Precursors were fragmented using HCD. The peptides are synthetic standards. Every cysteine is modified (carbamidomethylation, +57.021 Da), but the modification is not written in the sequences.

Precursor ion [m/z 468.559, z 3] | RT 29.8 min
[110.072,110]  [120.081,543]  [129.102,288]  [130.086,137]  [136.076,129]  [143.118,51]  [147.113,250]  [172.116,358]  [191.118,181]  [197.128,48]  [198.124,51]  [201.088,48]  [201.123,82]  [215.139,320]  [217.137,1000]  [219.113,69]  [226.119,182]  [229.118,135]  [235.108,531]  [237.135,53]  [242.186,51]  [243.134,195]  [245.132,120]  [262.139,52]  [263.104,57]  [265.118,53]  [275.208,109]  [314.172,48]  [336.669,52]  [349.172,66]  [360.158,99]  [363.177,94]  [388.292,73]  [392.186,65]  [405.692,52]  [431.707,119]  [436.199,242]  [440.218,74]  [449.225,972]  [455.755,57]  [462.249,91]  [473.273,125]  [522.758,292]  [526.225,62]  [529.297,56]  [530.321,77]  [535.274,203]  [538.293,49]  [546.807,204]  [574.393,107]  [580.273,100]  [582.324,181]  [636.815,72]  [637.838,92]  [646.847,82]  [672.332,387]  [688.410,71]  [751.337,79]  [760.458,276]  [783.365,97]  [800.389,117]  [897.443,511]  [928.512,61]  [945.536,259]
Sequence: MLDFPQHVSSDK
ID confidence: high, 99%
Formula: C61H94N16O20S
Explained intensity: 66%
Bonds covered: 11 of 11
Precursor neutral mass: 1402.655 Da
Peak annotations: 147.11 is y1; 262.14 is y2; 349.17 is y3; 436.20 is y4; 535.27 is y5; 672.33 is y6; 336.67 is y6(2+); 800.39 is y7; 897.44 is y8; 449.23 is y8(2+); 522.76 is y9(2+); 580.27 is y10(2+); 636.82 is y11(2+); 245.13 is b2; 360.16 is b3; 129.10 is y1-H2O; 130.09 is y1-NH3; 783.37 is y7-NH3; 392.19 is y7-NH3(2+); 440.22 is y8-H2O(2+); 217.14 is a2; 198.12 is internal PQ-CO; 201.12 is internal LD-CO; 226.12 is internal PQ; 229.12 is internal LD; 235.11 is internal DF-CO; 237.14 is internal HV; 263.10 is internal DF; 363.18 is internal PQH; 462.25 is internal PQHV; 110.07 is H immonium; 120.08 is F immonium